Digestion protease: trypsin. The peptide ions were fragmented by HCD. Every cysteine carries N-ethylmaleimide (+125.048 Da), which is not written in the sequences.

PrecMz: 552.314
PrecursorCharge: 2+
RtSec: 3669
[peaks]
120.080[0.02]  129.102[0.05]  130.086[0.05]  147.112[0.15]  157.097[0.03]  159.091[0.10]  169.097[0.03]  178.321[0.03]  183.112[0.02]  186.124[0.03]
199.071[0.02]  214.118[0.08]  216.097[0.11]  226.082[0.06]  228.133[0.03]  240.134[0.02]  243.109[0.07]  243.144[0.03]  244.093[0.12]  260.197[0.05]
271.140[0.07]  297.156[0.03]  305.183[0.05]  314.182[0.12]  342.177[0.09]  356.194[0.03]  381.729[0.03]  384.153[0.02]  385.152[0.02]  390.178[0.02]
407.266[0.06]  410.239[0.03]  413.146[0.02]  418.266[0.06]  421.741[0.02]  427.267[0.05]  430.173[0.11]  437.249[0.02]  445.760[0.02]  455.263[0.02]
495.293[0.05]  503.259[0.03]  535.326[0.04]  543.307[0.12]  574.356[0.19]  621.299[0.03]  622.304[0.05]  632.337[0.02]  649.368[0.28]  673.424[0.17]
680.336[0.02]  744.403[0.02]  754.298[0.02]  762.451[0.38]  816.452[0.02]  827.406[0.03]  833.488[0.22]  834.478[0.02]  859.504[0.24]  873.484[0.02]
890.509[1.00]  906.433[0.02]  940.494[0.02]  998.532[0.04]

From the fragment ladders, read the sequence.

Precursor m/z 552.314, charge 2+, neutral mass 1102.613 Da.

In the y series, reading runs from the C-terminus and begins at water plus a proton (19.018):
y1 147.112: +128.094 = K
y2 260.197: +113.085 = L/I
y3 407.266: +147.069 = F
y4 535.326: +128.060 = Q
y5 649.368: +114.042 = N
y6 762.451: +113.083 = L/I
y7 833.488: +71.037 = A
y8 890.509: +57.021 = G
Remainder from the last y ion to MH+: 213.11 = possibly G + R, or N + V

Series: b; read from: N-terminus; start: a proton (1.007):
b 214.118: +213.111 = possibly G + R, or N + V
b 271.140: +57.022 = G
b 342.177: +71.037 = A
b 455.263: +113.086 = L/I

Combined: [213.111]GALNQFLK. These steps give only the mass of each gap. L stands for leucine or isoleucine, which have the same mass.

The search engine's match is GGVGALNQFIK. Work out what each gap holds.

GGV weighs 213.111, for the gap of 213.111.
Calculated mass 1102.613 Da; observed 1102.613 Da.

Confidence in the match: very high, 99%
Annotation: 890.509 y8, 762.451 y6, 649.368 y5, 833.488 y7, 147.112 y1, 314.182 a5, 543.307 p-18(2+), 342.177 b5, 214.118 b3, 271.140 b4, 243.109 int NQ, 407.266 y3, 495.293 y9(2+), 427.267 a6, 129.102 y1-18, 130.086 y1-17, 260.197 y2, 535.326 y4, 503.259 int LNQF, 243.144 a4, 381.729 y6(2+), 157.097 int GV, 186.124 a3, 228.133 int LN, 356.194 int LNQ, 827.406 b9-17, 390.178 int NQF, 120.080 imm. F, 445.760 y8(2+), 873.484 y8-17, 816.452 y7-17, 455.263 b6, 632.337 y5-17, 940.494 b10-17, 437.249 b6-18, 680.336 b8-17
Likely interfering peptide: NEWVGVLTGK (2+, m/z 551.80): 244.093 b2, 305.183 y3, 418.266 y4, 430.173 b3, 574.356 y6, 673.424 y7, 859.504 y8